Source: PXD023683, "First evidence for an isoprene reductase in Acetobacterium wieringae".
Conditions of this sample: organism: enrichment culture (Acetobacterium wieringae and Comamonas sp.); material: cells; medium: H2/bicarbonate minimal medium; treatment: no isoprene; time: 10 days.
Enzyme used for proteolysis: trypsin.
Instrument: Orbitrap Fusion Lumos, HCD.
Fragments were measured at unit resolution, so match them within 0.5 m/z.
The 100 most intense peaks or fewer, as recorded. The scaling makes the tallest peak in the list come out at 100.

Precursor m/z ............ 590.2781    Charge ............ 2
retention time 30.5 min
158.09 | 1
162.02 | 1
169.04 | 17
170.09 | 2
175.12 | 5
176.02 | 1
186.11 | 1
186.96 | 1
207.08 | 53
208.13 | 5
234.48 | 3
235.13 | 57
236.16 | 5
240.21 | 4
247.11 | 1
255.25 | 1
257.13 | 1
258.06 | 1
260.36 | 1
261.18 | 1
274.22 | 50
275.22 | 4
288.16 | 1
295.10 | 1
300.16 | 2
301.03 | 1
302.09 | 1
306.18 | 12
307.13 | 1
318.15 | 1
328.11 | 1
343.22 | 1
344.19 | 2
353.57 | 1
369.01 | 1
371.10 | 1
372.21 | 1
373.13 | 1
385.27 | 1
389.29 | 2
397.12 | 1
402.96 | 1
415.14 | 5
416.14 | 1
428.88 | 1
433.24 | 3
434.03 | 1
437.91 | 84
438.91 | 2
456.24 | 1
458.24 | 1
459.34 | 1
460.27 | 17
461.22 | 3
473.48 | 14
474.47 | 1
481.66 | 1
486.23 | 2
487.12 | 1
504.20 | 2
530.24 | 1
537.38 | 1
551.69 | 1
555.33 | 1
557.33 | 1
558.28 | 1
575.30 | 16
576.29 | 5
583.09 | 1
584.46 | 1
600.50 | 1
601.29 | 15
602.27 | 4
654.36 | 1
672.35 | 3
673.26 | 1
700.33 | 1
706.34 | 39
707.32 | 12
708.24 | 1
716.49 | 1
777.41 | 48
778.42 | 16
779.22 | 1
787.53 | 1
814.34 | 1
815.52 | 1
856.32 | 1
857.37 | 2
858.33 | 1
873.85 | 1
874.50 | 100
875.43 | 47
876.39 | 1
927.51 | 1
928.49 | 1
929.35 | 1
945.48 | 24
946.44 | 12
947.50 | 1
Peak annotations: y1 = 175.12, a2 = 207.08, b2 = 235.13, y2 = 274.22, b3 = 306.18, y8 2+ = 437.91, y4 = 460.27, y4 isotope = 461.22, y9 2+ = 473.48, y5 = 575.30, y5 isotope = 576.29, y6 = 706.34, y6 isotope = 707.32, y7 = 777.41, y7 isotope = 778.42, y8 = 874.50, y8 isotope = 875.43, y9 = 945.48, y9 isotope = 946.44
Peptide call: SFAPAMDADVR
Match confidence: 99%
Not ruled out: none in contention
Mods: none
Calculated monoisotopic mass: 1178.5390 Da
Precursor mass error: +2.2 ppm
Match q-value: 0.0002